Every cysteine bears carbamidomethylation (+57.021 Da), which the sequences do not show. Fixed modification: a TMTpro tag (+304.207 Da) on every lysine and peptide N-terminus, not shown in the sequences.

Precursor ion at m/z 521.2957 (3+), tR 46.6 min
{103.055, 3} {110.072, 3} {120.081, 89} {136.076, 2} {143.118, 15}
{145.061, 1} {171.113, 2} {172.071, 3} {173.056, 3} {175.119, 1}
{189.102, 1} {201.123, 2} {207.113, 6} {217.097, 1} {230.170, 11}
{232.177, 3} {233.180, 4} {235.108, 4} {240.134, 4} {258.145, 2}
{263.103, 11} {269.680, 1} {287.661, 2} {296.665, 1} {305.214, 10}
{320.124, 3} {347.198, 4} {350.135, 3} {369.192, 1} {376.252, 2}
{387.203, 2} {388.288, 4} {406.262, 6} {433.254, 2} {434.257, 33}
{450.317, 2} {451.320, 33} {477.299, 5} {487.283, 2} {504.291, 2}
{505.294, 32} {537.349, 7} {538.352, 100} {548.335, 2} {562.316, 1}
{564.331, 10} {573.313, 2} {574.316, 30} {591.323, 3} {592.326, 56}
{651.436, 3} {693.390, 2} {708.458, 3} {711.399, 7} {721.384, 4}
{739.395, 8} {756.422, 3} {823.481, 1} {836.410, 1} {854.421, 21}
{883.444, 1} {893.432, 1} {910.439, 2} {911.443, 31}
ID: EASFDGISK, 99%
PTMs: only the fixed ones
Precursor mass error: +0.5 ppm
Backbone bonds with an ion: 8 of 8
Observed mass: 1560.865 Da
Residues the ladder does not order: none
Peak labels: F immonium = 120.081, internal GI-CO = 143.118, internal DG-CO = 145.061, internal GI = 171.113, internal DG = 173.056, internal IS = 201.123, internal SF-CO = 207.113, internal SF-H2O = 217.097, internal SF = 235.108, internal GIS-H2O = 240.134, internal GIS = 258.145, internal FD = 263.103, y2++ = 269.680, intact tag = 305.214, internal FDG = 320.124, internal SFD = 350.135, a1+ = 406.262, b1+ = 434.257, y1+ = 451.320, a2+ = 477.299, b2-H2O+ = 487.283, b2+ = 505.294, y2+ = 538.352, a3+ = 564.331, b3-H2O+ = 574.316, b3+ = 592.326, y3+ = 651.436, y4+ = 708.458, a4+ = 711.399, b4-H2O+ = 721.384, b4+ = 739.395, y5+ = 823.481, b5-H2O+ = 836.410, b5+ = 854.421, a6+ = 883.444, b6-H2O+ = 893.432, b6+ = 911.443

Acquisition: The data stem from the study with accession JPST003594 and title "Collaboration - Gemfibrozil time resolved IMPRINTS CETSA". Material from Homo sapiens was analysed. PC3 cells treated with gemfibrozil or DMSO, heat-challenged at several temperatures, soluble proteins digested, TMT16 labelled and pooled per temperature, fractionated offline, analysed on a Q Exactive. Conditions of this sample: strain: PC3; fraction: 8. Digested with trypsin. Spectra from Q Exactive, fragmentation method HCD.